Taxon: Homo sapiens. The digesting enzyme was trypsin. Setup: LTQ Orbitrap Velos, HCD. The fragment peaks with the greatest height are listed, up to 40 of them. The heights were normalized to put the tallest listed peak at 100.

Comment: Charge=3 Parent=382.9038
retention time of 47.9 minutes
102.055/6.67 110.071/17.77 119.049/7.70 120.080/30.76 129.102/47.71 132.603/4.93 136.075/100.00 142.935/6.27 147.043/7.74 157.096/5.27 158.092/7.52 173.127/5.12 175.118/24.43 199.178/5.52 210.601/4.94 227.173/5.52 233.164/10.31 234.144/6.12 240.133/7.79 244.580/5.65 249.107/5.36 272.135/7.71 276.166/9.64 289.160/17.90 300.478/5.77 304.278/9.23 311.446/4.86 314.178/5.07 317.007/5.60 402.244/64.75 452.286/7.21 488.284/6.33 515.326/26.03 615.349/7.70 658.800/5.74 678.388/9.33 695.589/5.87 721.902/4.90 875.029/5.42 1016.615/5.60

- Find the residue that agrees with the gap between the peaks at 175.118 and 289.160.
  Gap 114.042: asparagine (N), residue mass 114.043.

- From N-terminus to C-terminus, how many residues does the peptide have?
  A total of 9 residues.

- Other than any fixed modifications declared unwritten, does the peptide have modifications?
  No modification to report.

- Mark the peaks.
  y1 175.118; y2 289.160; y3 402.244; y4 515.326; y5 678.388; y1-NH3 158.092; y2-NH3 272.135; b2-NH3 240.133; b2-H2O^2+ 120.080; b4-NH3 452.286; b5-NH3 615.349; int. IL-CO 199.178; int. IL 227.173; imm. Y 136.075

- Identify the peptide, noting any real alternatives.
  QKLVYILNR
Certainty: 99%

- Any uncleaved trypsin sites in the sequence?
  1, located after K2.

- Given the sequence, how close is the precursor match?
  The error is -2.2 ppm relative to the theoretical m/z of 382.9046.

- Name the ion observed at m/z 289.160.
  mz=289.160; ion=y2; description=the last 2 residues (NR), charge 1+